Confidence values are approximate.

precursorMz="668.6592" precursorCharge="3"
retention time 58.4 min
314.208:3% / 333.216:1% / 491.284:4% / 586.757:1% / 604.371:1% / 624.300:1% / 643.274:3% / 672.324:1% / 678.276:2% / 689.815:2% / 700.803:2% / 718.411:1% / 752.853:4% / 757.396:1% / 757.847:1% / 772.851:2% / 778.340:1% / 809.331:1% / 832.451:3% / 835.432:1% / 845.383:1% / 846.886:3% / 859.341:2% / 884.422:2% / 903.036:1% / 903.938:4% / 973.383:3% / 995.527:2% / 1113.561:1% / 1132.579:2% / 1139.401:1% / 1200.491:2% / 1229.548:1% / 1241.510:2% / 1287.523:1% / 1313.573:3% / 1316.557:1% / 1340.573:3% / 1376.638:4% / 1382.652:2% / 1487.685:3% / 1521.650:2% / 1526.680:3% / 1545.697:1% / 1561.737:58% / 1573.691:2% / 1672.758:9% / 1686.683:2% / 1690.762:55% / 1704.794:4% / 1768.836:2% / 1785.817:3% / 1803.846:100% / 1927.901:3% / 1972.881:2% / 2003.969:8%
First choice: SLLEGQEDHYNNLSASKV (99%)
PTMs: none
Elemental formula: C85H134N24O32
Calculated mass: 2002.9596 Da
Mass error: -1.9 ppm
Cleavages seen: 13 of 17
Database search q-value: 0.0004
Measured neutral mass: 2002.956 Da
Order not fixed by the main ion series: S1-L2, S14-A15, S16-V18
Assigned peaks: 314.208 b3, 333.216 y3, 491.284 y5, 586.757 b10++, 604.371 y6, 624.300 y11++, 700.803 b12++, 718.411 y7, 752.853 y13++, 772.851 y14-NH3++, 832.451 y8, 995.527 y9, 1132.579 y10, 1376.638 y12, 1487.685 y13-NH3, 1561.737 y14, 1672.758 y15-H2O, 1690.762 y15, 1785.817 y16-H2O, 1803.846 y16, 2003.969 precursor

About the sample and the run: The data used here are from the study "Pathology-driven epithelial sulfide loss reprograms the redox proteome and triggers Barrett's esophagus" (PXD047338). Source organism: Homo sapiens. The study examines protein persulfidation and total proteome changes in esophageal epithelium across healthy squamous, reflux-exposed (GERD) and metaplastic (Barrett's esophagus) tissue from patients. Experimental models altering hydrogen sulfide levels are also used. Experimental condition: material: esophageal biopsy. The protein sample was treated with trypsin for digestion. Analysis was carried out on timsTOF Pro 2.